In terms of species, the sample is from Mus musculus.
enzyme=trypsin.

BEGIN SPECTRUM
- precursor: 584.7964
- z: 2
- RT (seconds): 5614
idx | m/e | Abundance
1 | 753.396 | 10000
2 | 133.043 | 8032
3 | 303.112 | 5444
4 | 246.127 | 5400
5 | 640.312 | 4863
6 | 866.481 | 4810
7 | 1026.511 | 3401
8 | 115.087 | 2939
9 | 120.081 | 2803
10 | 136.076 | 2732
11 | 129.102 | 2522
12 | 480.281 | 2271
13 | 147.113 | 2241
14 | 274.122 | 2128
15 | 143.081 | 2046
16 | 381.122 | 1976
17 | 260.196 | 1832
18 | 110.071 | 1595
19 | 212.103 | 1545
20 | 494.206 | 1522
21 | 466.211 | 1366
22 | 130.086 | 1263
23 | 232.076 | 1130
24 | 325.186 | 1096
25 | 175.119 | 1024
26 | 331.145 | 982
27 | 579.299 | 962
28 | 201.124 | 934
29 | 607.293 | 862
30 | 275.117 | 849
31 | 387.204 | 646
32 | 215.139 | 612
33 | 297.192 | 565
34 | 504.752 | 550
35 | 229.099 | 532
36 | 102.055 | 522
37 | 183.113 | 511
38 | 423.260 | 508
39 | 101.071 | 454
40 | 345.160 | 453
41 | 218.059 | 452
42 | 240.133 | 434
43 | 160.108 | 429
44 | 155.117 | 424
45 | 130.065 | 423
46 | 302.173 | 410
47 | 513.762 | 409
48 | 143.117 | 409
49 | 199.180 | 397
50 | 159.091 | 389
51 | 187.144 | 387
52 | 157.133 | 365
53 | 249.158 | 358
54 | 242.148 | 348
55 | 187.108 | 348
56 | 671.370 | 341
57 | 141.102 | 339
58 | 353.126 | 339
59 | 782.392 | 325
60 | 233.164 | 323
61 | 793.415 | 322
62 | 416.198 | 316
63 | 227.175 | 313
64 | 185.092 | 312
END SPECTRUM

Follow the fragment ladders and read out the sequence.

The precursor is at m/z 584.7964, its charge is 2+, and its neutral mass is 1167.578 Da.

y ladder (C-terminus first), start = water + proton (19.018):
y1 147.113: +128.095 = K
y2 260.196: +113.083 = L/I
y3 423.260: +163.064 = Y
y4 480.281: +57.021 = G
y5 640.312: +160.031 = C(+57.02)
y6 753.396: +113.084 = L/I
y7 866.481: +113.085 = L/I
y8 1026.511: +160.030 = C(+57.02)
MH+ - last y ion: 142.07 = perhaps A + A

b series from the N-terminal end, starting value H+ (1.007):
b2 143.081: +142.074 = perhaps A + A
b3 303.112: +160.031 = C(+57.02)
b4 416.198: +113.086 = L/I

From these steps alone: {142.074}C[Carbamidomethyl]LLC[Carbamidomethyl]GYLK. L = Leu or Ile.

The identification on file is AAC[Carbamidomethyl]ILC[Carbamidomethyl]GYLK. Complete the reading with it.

142.074 Da is AA, whose residues add up to 142.074.
Calculated mass 1167.578 Da; observed 1167.578 Da.

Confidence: 99%
Peak annotations: a2 at 115.087, y1-H2O at 129.102, y1-NH3 at 130.086, immonium C(cam) at 133.043, immonium Y at 136.076, b2 at 143.081, y1 at 147.113, internal-IL-CO at 199.180, internal-C[Carbamidomethyl]G at 218.059, internal-IL at 227.175, internal-AC[Carbamidomethyl] at 232.076, internal-C[Carbamidomethyl]I-CO at 246.127, y2 at 260.196, internal-C[Carbamidomethyl]I at 274.122, a3 at 275.117, b3 at 303.112, internal-LC[Carbamidomethyl]G at 331.145, internal-AC[Carbamidomethyl]I at 345.160, internal-C[Carbamidomethyl]GY at 381.122, internal-C[Carbamidomethyl]IL at 387.204, b4 at 416.198, y3 at 423.260, y4 at 480.281, internal-LC[Carbamidomethyl]GY at 494.206, y8²⁺ at 513.762, y5 at 640.312, y6 at 753.396, y7 at 866.481, y8 at 1026.511